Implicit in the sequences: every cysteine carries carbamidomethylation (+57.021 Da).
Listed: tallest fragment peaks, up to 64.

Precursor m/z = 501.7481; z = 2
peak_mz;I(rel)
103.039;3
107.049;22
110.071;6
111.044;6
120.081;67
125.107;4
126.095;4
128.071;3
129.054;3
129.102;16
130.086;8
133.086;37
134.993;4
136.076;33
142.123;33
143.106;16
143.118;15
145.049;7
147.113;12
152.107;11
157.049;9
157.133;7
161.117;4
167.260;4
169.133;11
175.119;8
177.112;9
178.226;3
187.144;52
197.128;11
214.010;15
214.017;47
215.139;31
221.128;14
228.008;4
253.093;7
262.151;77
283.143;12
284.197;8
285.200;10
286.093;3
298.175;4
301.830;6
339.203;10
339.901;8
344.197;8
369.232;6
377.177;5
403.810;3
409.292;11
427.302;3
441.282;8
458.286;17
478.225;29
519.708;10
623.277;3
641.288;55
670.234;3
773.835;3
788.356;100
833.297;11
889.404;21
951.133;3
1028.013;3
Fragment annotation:
| m/z | ion |
|---|---|
| 788.356 | y6 |
| 262.151 | y2 |
| 120.081 | Imm-F |
| 641.288 | y5 |
| 187.144 | a2 |
| 136.076 | Imm-Y |
| 215.139 | b2 |
| 478.225 | y4 |
| 889.404 | y7 |
| 197.128 | b2-H2O |
| 344.197 | b3-H2O |
| 175.119 | y1 |
| 377.177 | y3 |
| 623.277 | y5-H2O |
Putative IDs:
1. LTFYTDSR | 99%
Modified residues: none
Molecular formula: C45H67N11O15
Theoretical neutral mass: 1001.4818 Da
Precursor error: -0.2 ppm
Matched intensity: 51%
Protein: N-acetylmuramoyl-L-alanine amidase (amiA, P73736)
Location: 38-45
Precursor neutral mass: 1001.482 Da
Order not fixed by the main ion series: none

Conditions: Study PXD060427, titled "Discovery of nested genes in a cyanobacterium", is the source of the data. The specimen is from Synechocystis sp. PCC 6803. Experimental condition: strain: PCC 6803; material: cells; genotype: wild type with plasmid pVZ322S expressing Slr1079-3xFLAG; treatment: bait: Slr1079-3xFLAG; time: 24 h after rhamnose induction; medium: CD medium (high-density cultivation); extract: anti-FLAG co-immunoprecipitation eluate. Peptides were generated by digestion with trypsin. What were the spectra measured on? Q Exactive HF. Fragment m/z values are singly charged equivalents where a charge could be assigned, and as recorded otherwise.